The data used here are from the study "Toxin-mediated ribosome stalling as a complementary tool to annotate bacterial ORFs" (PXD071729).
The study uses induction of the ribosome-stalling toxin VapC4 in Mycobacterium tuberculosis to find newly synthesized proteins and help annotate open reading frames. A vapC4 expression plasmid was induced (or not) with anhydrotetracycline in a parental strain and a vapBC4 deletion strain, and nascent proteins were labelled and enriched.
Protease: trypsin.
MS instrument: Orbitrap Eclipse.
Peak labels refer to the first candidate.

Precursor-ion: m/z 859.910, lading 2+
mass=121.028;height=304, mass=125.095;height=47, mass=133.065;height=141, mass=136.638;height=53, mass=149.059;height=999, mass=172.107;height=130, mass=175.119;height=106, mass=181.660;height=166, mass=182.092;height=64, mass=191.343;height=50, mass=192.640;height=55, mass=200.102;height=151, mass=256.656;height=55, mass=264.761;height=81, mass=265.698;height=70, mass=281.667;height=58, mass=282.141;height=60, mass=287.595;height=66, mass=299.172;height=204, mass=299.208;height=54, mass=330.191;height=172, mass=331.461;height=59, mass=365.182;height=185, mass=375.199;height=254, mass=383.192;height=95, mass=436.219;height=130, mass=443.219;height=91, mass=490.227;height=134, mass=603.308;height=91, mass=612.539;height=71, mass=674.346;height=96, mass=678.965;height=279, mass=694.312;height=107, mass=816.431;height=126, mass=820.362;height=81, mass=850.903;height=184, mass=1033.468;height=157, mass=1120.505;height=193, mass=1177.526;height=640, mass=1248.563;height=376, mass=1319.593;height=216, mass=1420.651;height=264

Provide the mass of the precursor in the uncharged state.
1717.805 Da, which is the difference m/z − 1.00728 multiplied by 2.

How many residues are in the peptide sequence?
The peptide is 18 residues long.

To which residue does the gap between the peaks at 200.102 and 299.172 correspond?
A difference of 99.070 is observed; it matches valine (V), residue mass 99.068.

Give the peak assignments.
175.119 → y1
375.199 → y3
490.227 → y4
603.308 → y5
674.346 → y6
816.431 → y8
1033.468 → y10
1120.505 → y11
1177.526 → y12
1248.563 → y13
1319.593 → y14
1420.651 → y15
200.102 → b2
299.172 → b3
182.092 → b2-H2O
282.141 → b3-NH3
383.192 → b4-NH3
172.107 → a2
850.903 → prec-H2O 2+

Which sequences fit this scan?
  QAVTAAGSGC[Carbamidomethyl]AAAIDAER (confidence 99%)

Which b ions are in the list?
b2 and b3.

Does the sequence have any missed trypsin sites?
No site was missed.